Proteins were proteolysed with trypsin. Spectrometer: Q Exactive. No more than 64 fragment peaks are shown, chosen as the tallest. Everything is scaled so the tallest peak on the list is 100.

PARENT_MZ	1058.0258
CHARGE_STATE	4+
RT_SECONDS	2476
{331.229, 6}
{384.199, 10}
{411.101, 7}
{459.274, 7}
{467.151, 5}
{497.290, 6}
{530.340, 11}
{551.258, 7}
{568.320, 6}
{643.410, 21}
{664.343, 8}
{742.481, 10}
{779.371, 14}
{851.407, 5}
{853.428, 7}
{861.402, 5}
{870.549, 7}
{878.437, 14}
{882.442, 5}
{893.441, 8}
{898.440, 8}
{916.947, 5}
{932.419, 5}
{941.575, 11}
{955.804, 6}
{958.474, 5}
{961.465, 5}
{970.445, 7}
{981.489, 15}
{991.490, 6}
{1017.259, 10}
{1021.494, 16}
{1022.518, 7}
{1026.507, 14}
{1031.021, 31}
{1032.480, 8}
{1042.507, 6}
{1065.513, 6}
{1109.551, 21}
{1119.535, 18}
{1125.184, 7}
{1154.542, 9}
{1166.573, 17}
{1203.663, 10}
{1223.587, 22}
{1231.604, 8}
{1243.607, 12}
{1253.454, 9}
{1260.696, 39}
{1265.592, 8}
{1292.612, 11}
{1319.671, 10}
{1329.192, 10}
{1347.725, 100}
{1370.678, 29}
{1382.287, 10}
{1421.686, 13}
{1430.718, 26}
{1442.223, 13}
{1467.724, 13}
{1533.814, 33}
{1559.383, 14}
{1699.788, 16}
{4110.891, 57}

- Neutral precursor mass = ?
  The calculation (m/z − 1.00728) × 4 returns 4228.074 Da.

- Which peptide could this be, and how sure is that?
  VFHLAGNNQQGGFGGSQQQQEQKNLWSGFDAQVIAQALK, probability 0.90

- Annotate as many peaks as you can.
  331.229 y3 +ALK
530.340 y5 +AQ
643.410 y6 +I
742.481 y7 +V
870.549 y8 +Q
941.575 y9 +A
1203.663 y11 +FD
1260.696 y12 +G
1347.725 y13 +S
1533.814 y14 +W
384.199 b3 +VFH
497.290 b4 +L
568.320 b5 +A
853.428 b8 +GNN
981.489 b9 +Q
1109.551 b10 +Q
1166.573 b11 +G
1223.587 b12 +G
1370.678 b13 +F
1699.788 b17
1042.507 b20++ +QQQ
961.465 b26+++
1421.686 y26-NH3++